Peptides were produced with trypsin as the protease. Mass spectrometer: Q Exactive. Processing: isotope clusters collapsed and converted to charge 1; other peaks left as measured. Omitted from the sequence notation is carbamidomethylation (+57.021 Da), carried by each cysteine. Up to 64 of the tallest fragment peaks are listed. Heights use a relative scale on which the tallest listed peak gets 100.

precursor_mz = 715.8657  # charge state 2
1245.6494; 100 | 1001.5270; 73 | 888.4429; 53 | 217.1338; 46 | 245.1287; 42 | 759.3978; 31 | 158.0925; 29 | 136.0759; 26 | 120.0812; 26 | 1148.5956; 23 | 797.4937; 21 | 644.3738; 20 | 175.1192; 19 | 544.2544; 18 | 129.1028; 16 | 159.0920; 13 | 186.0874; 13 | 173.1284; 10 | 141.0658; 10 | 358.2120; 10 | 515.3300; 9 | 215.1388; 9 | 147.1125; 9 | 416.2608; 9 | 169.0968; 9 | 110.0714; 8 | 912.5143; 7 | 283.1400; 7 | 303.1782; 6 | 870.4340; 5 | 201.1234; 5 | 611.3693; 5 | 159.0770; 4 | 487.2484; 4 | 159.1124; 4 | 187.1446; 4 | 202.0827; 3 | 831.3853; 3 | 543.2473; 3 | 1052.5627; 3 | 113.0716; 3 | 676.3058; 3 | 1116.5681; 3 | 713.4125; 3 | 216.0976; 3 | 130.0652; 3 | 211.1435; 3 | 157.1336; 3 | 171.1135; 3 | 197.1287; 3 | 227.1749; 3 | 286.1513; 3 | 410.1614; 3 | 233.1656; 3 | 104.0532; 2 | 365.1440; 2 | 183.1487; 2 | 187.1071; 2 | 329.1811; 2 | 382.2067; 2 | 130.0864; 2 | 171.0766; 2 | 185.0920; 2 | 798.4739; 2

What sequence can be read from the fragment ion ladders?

The precursor ion at m/z 715.8657 carries charge 2+, so its neutral mass is 1429.717 Da.

We read the y series from the C-terminus, starting from water plus a proton (19.018):
y1 175.1192: +156.1014 = R
y2 303.1782: +128.0590 = Q
y3 416.2608: +113.0826 = L/I
y4 515.3300: +99.0692 = V
y5 644.3738: +129.0438 = E
y6 759.3978: +115.0240 = D
y7 888.4429: +129.0451 = E
y8 1001.5270: +113.0841 = L/I
y9 1148.5956: +147.0686 = F
y10 1245.6494: +97.0538 = P
What is left from the last y ion to MH+: 185.07 = perhaps A + N, or G + Q (order unknown)

Starting from a proton (1.007), the b series reads from the N-terminus:
b2 186.0874: +185.0801 = perhaps A + N, or G + Q (order unknown)
b3 283.1400: +97.0526 = P

Putting the steps together: (185.0801 Da)PFLEDEVLQR. This is not a full sequence. L is written for L/I.

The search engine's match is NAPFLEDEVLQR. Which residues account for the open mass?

185.0801: NA, 185.080 by calculation
Its calculated mass is 1429.720 Da, and the precursor gives 1429.717.

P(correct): 0.99
What each peak is: 120.08 (imm F), 158.09 (a_2), 169.10 (int(AP)), 175.12 (y_1), 186.09 (b_2), 217.13 (int(PF-CO)), 245.13 (int(PF)), 283.14 (b_3), 286.15 (y_2-NH3), 303.18 (y_2), 358.21 (int(PFL)), 416.26 (y_3), 515.33 (y_4), 644.37 (y_5), 759.40 (y_6), 870.43 (y_7-H2O), 888.44 (y_7), 1001.53 (y_8), 1148.60 (y_9), 1245.65 (y_10)